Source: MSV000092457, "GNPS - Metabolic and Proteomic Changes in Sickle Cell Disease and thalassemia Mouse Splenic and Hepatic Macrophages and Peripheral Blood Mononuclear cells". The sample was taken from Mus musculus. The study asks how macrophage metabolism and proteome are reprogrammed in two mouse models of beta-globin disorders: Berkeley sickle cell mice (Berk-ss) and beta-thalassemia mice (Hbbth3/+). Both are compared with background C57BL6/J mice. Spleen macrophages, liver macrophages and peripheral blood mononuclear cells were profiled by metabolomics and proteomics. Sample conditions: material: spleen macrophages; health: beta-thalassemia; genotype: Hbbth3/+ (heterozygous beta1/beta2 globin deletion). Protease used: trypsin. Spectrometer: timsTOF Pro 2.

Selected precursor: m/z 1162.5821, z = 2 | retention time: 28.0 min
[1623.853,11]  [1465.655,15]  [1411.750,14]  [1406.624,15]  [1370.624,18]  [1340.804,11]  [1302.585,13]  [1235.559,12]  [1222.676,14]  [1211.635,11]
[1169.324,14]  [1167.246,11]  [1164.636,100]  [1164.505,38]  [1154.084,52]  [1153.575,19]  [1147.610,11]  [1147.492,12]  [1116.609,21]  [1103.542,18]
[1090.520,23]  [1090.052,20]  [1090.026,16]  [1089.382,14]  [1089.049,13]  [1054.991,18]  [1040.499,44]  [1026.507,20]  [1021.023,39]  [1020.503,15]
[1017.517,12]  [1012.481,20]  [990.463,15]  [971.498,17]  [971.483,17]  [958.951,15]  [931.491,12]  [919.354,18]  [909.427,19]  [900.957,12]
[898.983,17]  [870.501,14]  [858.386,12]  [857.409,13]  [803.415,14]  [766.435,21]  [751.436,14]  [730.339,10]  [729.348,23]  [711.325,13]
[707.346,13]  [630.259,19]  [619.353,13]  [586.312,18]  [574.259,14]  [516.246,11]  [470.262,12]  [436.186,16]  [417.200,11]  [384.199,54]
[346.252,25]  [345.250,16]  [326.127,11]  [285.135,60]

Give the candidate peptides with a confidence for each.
{"FHVMDVQGSTEASAIKDYVVK": "99%"}

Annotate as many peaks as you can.
285.135 -> b2; 345.250 -> y3; 384.199 -> b3; 630.259 -> b5; 711.325 -> b6-H2O; 729.348 -> b6; 751.436 -> y6; 857.409 -> b7; 990.463 -> b18 2+; 1020.503 -> y19 2+; 1089.049 -> y20 2+; 1153.575 -> p-H2O 2+; 1154.084 -> p-NH3 2+; 1222.676 -> y11; 1302.585 -> b12

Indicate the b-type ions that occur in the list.
b2, b3, b5, b6, b7, b12 and b18.

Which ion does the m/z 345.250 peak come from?
m/z 345.250 corresponds to y3, i.e. the last 3 residues (VVK), charge 1+.

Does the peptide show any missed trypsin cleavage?
missed=1; after K16.

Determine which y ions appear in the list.
y3, y6, y11, y19 and y20.